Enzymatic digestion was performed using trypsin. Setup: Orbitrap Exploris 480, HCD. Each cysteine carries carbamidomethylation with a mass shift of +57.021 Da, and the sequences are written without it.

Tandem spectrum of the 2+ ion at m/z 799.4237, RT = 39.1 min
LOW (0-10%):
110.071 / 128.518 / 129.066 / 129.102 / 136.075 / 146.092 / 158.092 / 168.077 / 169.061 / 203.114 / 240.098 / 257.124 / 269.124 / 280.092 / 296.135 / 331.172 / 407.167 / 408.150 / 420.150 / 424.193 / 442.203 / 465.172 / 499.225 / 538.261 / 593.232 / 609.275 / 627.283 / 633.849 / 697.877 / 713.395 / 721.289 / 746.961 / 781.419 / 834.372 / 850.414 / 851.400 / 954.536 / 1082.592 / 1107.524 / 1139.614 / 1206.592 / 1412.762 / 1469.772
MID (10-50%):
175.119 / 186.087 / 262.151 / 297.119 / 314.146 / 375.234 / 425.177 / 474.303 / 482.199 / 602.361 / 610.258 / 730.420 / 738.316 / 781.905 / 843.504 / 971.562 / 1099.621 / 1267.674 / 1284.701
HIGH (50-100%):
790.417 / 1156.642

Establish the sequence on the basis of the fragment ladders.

Precursor (2+) at m/z 799.4237: neutral mass 1596.833 Da.

y series | from C-terminus | start H2O + H+ (19.018):
y1 175.119: +156.101 = R
y2 262.151: +87.032 = S
y3 375.234: +113.083 = L/I
y4 474.303: +99.069 = V
y5 602.361: +128.058 = Q
y6 730.420: +128.059 = Q
y7 843.504: +113.084 = L/I
y8 971.562: +128.058 = Q
y9 1099.621: +128.059 = Q
y10 1156.642: +57.021 = G
y11 1284.701: +128.059 = Q
y12 1412.762: +128.061 = Q
y13 1469.772: +57.010 = G
Step from the last y ion to MH+: 128.07 = Q

In the b series, reading runs from the N-terminus and begins at a proton (1.007):
b2 186.087: +185.080 = a gap, perhaps A + N, or G + Q
b3 314.146: +128.059 = Q
b4 442.203: +128.057 = Q
b5 499.225: +57.022 = G
b6 627.283: +128.058 = Q

For the matched peptide, QGQQGQQLQQVISR, the calculated mass is 1596.833 Da. These steps cannot tell L from I.

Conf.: firm
Ion assignments: 158.09 -> a2; 168.08 -> b2-H2O; 169.06 -> b2-NH3; 175.12 -> y1; 186.09 -> b2; 257.12 -> int. QQ; 262.15 -> y2; 296.14 -> b3-H2O; 297.12 -> b3-NH3; 314.15 -> b3; 375.23 -> y3; 424.19 -> b4-H2O; 425.18 -> b4-NH3; 442.20 -> b4; 474.30 -> y4; 482.20 -> b5-NH3; 499.23 -> b5; 602.36 -> y5; 609.28 -> b6-H2O; 610.26 -> b6-NH3; 627.28 -> b6; 633.85 -> y11-H2O^2; 697.88 -> y12-H2O^2; 713.40 -> y6-NH3; 730.42 -> y6; 738.32 -> b7-NH3; 790.42 -> parent-H2O^2; 843.50 -> y7; 850.41 -> b8-H2O; 851.40 -> b8-NH3; 954.54 -> y8-NH3; 971.56 -> y8; 1082.59 -> y9-NH3; 1099.62 -> y9; 1107.52 -> b10-NH3; 1139.61 -> y10-NH3; 1156.64 -> y10; 1206.59 -> b11-NH3; 1267.67 -> y11-NH3; 1284.70 -> y11; 1412.76 -> y12; 1469.77 -> y13